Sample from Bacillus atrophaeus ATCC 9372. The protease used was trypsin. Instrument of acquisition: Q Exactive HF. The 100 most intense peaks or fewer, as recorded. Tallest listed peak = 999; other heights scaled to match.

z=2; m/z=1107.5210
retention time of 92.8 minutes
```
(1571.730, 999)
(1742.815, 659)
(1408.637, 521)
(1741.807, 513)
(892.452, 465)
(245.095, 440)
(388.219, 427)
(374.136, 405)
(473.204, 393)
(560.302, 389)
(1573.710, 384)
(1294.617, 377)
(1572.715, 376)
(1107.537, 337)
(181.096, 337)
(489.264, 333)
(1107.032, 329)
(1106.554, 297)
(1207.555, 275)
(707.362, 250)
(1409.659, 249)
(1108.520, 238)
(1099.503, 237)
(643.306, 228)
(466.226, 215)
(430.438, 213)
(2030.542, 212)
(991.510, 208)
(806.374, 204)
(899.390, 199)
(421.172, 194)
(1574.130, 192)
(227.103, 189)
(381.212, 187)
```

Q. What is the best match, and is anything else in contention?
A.
1. M(ox)PEVGIYNSSEVNAFATGPSK (confidence 99%)

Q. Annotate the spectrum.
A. b2-CH4SO 181.096, int PE 227.103, b2 245.095, b3 374.136, y4 388.219, b5-CH4SO 466.226, b4 473.204, y5 489.264, y6 560.302, b6 643.306, y7 707.362, b7 806.374, y9 892.452, y10 991.510, y13 1294.617, y14 1408.637, y15 1571.730, y17 1741.807, y17 M+1 1742.815

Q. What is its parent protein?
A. Protease HtpX homolog (htpX, A0ABM5LVH3), residues 109 to 129.